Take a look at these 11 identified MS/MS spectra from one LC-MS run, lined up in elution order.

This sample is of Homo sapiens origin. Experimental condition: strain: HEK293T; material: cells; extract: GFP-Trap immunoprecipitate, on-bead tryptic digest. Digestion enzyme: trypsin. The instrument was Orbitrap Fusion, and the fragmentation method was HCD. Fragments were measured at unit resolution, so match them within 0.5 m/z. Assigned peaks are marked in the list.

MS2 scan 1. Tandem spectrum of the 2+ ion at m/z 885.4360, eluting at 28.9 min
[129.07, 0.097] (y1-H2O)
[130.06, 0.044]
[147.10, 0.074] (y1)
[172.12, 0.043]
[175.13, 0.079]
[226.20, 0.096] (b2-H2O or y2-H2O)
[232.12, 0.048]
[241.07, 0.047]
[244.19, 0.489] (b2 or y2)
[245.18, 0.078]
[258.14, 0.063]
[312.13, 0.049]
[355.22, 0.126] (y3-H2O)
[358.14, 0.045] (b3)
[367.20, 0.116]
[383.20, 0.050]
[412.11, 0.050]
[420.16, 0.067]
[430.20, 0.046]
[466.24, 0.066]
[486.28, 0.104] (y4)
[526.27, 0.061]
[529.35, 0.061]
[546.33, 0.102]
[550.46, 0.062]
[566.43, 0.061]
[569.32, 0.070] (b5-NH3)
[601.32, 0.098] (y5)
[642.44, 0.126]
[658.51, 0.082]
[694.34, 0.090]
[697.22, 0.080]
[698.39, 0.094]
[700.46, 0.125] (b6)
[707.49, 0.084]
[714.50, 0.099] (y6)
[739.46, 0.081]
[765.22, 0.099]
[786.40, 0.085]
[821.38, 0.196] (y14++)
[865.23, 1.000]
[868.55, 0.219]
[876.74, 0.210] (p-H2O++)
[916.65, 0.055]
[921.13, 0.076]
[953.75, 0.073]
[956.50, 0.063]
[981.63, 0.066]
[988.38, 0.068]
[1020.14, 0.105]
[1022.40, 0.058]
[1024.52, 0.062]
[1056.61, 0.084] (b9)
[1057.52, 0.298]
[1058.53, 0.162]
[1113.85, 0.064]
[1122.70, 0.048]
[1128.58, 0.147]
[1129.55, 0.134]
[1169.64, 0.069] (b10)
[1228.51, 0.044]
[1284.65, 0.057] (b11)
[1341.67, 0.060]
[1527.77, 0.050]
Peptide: ENNNNNEKVLDLEPK, probability 0.99

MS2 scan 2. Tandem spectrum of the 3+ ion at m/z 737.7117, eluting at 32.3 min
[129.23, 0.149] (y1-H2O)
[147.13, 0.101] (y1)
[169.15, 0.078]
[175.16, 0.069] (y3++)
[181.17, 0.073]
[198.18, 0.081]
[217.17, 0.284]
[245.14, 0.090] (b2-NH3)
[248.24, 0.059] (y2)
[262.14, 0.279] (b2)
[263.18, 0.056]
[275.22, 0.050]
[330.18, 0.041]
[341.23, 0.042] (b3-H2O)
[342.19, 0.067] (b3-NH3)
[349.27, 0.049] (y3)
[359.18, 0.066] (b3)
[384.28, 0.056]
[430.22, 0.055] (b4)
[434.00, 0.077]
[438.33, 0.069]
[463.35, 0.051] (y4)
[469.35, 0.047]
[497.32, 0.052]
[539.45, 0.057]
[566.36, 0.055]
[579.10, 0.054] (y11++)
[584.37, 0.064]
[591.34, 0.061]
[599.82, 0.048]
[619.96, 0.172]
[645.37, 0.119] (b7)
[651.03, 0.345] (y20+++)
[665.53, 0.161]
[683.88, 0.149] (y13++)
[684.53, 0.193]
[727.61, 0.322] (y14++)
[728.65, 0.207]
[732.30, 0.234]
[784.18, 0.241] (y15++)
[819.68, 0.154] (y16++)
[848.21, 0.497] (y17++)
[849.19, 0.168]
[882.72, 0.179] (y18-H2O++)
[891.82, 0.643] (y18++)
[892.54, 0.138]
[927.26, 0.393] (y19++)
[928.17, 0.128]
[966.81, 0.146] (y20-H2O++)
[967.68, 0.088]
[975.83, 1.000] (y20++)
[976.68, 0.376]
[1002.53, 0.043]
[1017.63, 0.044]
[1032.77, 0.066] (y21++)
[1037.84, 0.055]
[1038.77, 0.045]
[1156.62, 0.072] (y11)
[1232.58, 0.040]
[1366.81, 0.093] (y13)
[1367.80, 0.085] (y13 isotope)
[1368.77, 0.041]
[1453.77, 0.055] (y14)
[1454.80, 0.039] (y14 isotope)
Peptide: M[Oxidation]NPASGALSPLPRPNGTANTTK, probability 0.99

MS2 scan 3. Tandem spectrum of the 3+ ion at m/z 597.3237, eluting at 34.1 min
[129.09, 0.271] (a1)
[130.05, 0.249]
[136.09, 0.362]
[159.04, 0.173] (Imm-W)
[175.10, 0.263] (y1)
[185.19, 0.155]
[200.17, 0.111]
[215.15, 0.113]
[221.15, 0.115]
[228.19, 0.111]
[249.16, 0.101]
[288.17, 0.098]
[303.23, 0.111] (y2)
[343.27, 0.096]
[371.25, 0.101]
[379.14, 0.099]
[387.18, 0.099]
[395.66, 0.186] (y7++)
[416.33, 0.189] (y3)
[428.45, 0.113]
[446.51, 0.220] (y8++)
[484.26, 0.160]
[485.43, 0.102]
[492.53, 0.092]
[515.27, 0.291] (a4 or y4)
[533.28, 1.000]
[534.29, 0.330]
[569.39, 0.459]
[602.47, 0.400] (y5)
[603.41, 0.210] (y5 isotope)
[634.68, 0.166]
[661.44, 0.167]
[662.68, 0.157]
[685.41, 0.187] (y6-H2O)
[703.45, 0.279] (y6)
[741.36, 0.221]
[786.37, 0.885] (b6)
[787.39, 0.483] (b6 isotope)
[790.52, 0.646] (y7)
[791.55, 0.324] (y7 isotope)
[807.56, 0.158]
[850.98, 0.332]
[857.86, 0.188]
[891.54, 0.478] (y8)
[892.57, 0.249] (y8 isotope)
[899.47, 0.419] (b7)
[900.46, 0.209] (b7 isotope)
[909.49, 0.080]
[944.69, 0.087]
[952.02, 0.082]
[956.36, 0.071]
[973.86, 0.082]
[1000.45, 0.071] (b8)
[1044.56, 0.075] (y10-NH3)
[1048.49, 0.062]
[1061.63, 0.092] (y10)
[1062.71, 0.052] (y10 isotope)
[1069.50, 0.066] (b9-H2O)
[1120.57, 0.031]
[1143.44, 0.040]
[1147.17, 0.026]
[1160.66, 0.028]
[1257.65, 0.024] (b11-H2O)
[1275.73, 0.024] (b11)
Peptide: RQEEWGLTSTSVLKR, probability 0.99

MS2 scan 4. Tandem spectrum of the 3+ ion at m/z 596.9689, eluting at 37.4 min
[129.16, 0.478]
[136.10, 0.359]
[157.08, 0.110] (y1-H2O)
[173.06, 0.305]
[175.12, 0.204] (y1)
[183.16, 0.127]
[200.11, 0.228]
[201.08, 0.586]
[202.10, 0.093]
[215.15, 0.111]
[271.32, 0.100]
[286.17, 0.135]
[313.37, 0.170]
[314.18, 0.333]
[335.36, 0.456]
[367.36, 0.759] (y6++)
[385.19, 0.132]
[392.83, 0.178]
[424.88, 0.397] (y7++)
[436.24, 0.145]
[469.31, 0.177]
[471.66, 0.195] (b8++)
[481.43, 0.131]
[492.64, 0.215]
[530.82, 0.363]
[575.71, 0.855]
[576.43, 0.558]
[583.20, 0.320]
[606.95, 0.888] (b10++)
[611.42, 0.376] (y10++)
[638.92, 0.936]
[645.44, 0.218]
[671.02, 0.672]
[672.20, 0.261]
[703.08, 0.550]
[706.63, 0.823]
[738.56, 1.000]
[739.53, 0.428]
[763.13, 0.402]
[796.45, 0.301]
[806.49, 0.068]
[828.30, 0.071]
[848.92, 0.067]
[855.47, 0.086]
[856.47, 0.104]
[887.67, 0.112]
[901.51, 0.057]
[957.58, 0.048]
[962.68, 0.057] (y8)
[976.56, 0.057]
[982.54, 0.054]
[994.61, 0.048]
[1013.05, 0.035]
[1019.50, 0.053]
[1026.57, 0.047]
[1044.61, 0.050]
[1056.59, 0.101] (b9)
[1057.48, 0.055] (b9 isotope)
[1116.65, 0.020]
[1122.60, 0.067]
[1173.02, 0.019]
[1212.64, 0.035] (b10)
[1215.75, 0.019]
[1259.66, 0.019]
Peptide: [Gln->pyro-Glu]-QILETMQNDRTTISR, probability 0.85

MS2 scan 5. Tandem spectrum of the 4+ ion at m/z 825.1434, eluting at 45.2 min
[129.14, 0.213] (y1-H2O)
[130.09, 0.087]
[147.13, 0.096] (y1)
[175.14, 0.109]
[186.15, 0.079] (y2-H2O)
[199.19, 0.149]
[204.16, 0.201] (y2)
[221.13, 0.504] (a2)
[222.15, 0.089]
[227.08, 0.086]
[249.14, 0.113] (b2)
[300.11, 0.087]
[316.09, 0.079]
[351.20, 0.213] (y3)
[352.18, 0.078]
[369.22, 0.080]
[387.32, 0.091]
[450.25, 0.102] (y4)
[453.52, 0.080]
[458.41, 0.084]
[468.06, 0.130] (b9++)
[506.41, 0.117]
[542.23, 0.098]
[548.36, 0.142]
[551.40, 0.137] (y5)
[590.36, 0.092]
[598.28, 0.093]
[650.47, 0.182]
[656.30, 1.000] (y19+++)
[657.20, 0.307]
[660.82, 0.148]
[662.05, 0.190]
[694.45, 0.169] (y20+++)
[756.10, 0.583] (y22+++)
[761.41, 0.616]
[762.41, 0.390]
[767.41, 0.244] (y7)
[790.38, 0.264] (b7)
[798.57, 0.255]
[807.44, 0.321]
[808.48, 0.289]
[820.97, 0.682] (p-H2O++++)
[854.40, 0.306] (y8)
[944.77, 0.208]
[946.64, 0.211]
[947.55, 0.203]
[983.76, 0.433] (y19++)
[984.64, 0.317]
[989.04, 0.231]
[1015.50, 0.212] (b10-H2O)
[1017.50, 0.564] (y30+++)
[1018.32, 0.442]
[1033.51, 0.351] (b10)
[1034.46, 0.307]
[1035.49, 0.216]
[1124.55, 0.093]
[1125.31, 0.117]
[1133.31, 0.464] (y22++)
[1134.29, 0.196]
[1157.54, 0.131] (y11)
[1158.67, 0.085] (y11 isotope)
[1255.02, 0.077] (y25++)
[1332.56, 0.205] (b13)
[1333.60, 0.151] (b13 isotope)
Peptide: TFSDTTHGSVPSDPLGRADKASDTSSETVFGK, probability 0.90

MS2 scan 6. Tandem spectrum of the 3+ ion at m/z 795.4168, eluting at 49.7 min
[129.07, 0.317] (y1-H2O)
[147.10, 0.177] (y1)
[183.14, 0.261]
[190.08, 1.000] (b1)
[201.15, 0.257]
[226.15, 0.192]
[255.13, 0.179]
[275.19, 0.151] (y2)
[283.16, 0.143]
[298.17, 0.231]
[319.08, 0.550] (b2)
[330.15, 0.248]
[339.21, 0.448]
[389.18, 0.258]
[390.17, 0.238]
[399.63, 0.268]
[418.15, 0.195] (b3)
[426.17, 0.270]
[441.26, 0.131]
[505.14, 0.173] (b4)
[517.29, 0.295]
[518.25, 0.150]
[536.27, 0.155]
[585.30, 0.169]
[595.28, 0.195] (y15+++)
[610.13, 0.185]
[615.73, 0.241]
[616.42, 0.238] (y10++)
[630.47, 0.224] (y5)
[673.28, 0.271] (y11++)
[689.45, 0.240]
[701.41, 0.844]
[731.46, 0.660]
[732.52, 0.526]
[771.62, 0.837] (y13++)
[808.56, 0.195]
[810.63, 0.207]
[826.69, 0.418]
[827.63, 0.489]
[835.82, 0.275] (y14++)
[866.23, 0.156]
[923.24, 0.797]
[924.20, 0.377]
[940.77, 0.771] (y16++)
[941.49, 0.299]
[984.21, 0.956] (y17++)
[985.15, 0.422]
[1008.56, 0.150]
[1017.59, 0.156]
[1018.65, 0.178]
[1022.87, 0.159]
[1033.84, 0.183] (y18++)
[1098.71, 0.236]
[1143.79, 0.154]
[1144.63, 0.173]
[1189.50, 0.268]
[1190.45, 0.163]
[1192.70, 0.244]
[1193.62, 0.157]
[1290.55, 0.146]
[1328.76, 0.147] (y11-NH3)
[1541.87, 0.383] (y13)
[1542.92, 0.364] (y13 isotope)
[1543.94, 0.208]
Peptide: [Acetyl]-M[Oxidation]EVSPLQPVNENMQVNKIKK, probability 0.99

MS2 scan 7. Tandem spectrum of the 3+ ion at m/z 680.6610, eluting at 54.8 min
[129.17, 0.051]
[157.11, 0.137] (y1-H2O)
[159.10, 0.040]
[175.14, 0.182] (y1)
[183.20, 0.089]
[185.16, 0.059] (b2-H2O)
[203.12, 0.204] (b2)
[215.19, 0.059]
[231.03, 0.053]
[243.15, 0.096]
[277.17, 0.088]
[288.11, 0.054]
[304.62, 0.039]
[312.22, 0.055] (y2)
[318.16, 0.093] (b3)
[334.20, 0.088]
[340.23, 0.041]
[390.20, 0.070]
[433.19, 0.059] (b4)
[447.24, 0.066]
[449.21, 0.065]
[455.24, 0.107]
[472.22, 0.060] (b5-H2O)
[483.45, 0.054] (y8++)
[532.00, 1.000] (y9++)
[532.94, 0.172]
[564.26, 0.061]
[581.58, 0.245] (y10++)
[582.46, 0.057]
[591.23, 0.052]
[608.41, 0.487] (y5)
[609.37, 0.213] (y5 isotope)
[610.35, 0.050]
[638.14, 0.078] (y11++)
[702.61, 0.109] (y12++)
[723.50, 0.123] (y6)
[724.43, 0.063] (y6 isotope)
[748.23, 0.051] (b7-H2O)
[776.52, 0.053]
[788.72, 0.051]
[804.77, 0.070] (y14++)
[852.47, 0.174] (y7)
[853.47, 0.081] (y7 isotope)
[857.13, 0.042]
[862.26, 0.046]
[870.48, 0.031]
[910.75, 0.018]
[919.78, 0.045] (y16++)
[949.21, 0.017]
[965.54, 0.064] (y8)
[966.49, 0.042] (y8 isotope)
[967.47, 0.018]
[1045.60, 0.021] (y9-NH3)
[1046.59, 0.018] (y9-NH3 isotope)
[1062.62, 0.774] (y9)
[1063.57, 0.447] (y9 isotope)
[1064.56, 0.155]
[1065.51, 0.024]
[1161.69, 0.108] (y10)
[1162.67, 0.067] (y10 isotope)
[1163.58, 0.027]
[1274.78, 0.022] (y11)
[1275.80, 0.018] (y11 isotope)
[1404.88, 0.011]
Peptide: SDDDGFEIVPIEDPAKHR, probability 0.99

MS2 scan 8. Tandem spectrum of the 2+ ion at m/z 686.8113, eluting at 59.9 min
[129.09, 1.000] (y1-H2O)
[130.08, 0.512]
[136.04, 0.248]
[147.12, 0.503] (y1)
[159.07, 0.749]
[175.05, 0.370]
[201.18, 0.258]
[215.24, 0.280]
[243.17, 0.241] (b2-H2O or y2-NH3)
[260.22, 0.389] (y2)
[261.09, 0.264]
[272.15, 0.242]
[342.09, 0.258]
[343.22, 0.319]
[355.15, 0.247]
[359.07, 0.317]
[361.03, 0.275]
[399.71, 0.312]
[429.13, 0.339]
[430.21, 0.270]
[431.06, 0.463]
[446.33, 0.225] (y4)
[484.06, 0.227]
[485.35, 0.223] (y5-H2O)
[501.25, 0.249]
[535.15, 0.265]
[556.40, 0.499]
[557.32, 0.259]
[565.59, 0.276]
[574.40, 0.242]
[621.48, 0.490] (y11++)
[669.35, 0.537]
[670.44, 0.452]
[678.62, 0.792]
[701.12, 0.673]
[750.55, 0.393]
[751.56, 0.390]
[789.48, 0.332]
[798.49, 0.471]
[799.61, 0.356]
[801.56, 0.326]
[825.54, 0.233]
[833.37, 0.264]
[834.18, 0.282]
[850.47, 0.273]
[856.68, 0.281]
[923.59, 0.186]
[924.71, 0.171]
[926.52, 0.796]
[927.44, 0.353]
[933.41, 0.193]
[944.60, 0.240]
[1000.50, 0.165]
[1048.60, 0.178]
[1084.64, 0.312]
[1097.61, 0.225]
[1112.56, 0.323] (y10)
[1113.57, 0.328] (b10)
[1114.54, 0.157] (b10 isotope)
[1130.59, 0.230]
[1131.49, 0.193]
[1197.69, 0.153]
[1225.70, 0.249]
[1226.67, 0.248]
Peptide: MEMTEM[Oxidation]TGVSLK, probability 0.90; alternatively MEM[Oxidation]TEMTGVSLK, probability 0.10
The site of the modification is ambiguous.

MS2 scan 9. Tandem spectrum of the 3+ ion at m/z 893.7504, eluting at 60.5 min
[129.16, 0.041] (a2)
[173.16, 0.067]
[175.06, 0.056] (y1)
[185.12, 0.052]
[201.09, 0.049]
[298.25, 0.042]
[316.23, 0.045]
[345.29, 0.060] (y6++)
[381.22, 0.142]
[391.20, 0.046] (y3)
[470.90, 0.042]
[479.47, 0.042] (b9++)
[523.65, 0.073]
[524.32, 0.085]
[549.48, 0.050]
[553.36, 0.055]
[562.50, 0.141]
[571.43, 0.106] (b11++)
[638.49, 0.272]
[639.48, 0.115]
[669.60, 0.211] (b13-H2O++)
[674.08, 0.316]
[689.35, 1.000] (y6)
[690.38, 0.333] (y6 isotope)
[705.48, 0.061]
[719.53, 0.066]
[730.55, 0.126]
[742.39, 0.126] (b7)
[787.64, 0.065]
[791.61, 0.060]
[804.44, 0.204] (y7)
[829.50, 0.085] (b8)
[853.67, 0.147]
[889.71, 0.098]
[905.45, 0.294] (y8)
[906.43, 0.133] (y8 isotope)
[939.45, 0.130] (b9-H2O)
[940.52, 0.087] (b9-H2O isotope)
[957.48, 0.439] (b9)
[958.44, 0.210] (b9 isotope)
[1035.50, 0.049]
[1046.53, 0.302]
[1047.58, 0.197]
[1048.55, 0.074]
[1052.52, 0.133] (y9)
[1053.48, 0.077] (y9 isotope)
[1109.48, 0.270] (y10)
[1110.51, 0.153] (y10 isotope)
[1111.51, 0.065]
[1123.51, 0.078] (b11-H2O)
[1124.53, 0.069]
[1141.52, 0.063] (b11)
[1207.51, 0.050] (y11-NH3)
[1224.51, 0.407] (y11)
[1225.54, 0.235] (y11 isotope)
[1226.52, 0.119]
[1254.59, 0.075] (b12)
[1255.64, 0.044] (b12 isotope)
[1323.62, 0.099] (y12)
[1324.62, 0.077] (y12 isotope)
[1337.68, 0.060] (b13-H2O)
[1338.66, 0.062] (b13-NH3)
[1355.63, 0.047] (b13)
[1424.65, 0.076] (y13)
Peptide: VGETFHASQPSLTVDGFTDPSNSER via the M+1 peak, probability 0.90

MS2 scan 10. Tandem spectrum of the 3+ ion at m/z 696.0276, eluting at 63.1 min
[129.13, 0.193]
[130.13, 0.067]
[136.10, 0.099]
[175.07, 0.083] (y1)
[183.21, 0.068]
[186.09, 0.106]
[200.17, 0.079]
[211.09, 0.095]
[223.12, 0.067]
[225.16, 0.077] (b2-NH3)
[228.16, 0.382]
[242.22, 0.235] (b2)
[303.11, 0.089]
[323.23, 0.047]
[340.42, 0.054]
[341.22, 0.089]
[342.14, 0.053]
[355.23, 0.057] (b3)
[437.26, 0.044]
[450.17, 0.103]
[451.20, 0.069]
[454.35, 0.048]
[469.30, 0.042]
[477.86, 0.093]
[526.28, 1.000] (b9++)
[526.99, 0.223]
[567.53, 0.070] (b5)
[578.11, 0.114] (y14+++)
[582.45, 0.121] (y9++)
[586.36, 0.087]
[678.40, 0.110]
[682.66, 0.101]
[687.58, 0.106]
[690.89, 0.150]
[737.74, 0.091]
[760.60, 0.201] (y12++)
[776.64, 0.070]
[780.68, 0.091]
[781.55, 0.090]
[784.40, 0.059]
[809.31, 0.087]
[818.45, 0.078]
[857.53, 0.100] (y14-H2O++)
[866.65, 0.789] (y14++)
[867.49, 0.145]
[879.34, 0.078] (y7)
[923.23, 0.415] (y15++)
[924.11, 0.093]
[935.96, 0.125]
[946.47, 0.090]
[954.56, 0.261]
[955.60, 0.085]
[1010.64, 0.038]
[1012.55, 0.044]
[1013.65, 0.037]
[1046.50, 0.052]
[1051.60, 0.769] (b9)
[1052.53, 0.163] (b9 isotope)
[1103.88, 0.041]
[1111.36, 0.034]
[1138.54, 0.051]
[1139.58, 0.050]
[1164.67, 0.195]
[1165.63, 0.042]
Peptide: IQLPDLENQRNFNELSR, probability 0.99

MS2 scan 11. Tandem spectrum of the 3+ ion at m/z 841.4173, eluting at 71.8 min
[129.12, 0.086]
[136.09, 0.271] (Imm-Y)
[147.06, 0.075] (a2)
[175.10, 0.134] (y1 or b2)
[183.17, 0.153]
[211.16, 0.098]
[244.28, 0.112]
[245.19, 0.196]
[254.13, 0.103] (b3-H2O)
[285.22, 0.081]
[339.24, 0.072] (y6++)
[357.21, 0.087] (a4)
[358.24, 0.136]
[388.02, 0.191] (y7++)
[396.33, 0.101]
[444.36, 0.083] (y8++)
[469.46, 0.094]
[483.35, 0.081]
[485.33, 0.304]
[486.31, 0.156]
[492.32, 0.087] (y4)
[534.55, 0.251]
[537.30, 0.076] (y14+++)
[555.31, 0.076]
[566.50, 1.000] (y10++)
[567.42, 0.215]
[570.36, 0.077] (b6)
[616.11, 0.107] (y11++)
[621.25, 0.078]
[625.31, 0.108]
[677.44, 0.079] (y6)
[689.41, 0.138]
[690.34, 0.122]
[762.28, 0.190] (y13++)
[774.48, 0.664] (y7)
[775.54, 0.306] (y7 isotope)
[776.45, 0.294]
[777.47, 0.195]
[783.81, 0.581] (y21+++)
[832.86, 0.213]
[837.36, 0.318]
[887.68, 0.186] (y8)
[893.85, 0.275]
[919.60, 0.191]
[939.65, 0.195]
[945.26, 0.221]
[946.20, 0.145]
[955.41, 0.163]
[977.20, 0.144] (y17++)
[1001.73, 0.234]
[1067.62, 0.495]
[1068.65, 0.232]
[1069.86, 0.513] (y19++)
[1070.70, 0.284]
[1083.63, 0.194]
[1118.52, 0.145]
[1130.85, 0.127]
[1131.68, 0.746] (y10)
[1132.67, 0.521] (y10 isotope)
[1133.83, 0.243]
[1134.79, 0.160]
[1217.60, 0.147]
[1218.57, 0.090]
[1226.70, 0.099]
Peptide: SSPLGQNDNSEYVPM[Oxidation]LPGKFLGR, probability 0.99